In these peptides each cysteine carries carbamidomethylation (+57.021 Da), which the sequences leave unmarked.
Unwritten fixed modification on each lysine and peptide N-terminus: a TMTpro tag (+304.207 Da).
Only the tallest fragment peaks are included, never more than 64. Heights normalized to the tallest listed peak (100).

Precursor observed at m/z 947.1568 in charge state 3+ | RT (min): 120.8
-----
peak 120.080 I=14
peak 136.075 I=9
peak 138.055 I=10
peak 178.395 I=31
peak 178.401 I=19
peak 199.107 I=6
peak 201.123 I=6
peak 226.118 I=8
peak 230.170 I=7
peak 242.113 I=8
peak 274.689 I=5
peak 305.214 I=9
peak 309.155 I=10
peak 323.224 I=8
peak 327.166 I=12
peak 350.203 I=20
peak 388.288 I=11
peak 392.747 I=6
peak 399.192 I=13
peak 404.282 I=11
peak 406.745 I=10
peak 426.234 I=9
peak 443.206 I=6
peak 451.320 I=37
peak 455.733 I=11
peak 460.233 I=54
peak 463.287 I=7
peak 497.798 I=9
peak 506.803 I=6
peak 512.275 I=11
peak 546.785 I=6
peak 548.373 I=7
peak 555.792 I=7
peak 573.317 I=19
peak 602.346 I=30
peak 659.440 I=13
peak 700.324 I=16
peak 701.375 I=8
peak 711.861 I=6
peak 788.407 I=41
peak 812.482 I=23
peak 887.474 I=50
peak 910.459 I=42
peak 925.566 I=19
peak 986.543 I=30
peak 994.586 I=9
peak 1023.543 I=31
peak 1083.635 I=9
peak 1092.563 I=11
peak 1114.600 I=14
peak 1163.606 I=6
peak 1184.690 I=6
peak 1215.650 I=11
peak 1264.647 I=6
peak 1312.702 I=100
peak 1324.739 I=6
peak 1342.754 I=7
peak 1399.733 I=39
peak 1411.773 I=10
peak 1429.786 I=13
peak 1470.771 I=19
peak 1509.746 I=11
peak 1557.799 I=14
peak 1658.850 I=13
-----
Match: VS[Phospho]EPLLSATSASPTQVVSQLPMGR
ID confidence: 99%
Modifications: phosphorylation on S2 | Theoretical neutral mass: 2838.4523 Da | Error: -1.3 ppm | Intensity explained: 69% | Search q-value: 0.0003 | Order taken from the database: S2-E3, P4-L5, S7-A8, P21-R24
Annotation:
-----
peak 120.080 I=14 = ?
peak 136.075 I=9 = ?
peak 138.055 I=10 = ?
peak 178.395 I=31 = ?
peak 178.401 I=19 = ?
peak 199.107 I=6 = internal PT
peak 201.123 I=6 = internal LS
peak 226.118 I=8 = ?
peak 230.170 I=7 = ?
peak 242.113 I=8 = ?
peak 274.689 I=5 = ?
peak 305.214 I=9 = cleaved tag
peak 309.155 I=10 = internal PTQ-H2O
peak 323.224 I=8 = ?
peak 327.166 I=12 = internal PTQ
peak 350.203 I=20 = ?
peak 388.288 I=11 = ?
peak 392.747 I=6 = ?
peak 399.192 I=13 = ?
peak 404.282 I=11 = b1
peak 406.745 I=10 = ?
peak 426.234 I=9 = internal PTQV
peak 443.206 I=6 = y4-NH3
peak 451.320 I=37 = ?
peak 455.733 I=11 = ?
peak 460.233 I=54 = y4
peak 463.287 I=7 = ?
peak 497.798 I=9 = ?
peak 506.803 I=6 = ?
peak 512.275 I=11 = ?
peak 546.785 I=6 = ?
peak 548.373 I=7 = ?
peak 555.792 I=7 = ?
peak 573.317 I=19 = y5
peak 602.346 I=30 = b3-H3PO4
peak 659.440 I=13 = ?
peak 700.324 I=16 = b3
peak 701.375 I=8 = y6
peak 711.861 I=6 = ?
peak 788.407 I=41 = y7
peak 812.482 I=23 = b5-H3PO4
peak 887.474 I=50 = y8
peak 910.459 I=42 = b5
peak 925.566 I=19 = b6-H3PO4
peak 986.543 I=30 = y9
peak 994.586 I=9 = ?
peak 1023.543 I=31 = b6
peak 1083.635 I=9 = b8-H3PO4
peak 1092.563 I=11 = b7-H2O
peak 1114.600 I=14 = y10
peak 1163.606 I=6 = b8-H2O
peak 1184.690 I=6 = b9-H3PO4
peak 1215.650 I=11 = y11
peak 1264.647 I=6 = b9-H2O
peak 1312.702 I=100 = y12
peak 1324.739 I=6 = ?
peak 1342.754 I=7 = b11-H3PO4
peak 1399.733 I=39 = y13
peak 1411.773 I=10 = ?
peak 1429.786 I=13 = b12-H3PO4
peak 1470.771 I=19 = y14
peak 1509.746 I=11 = b12-H2O
peak 1557.799 I=14 = y15
peak 1658.850 I=13 = y16
-----

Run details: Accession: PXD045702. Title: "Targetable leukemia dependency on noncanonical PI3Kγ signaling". organism=Homo sapiens. Proteolytic enzyme: trypsin. The measurements used Orbitrap Fusion Lumos as the mass spectrometer and HCD for fragmentation.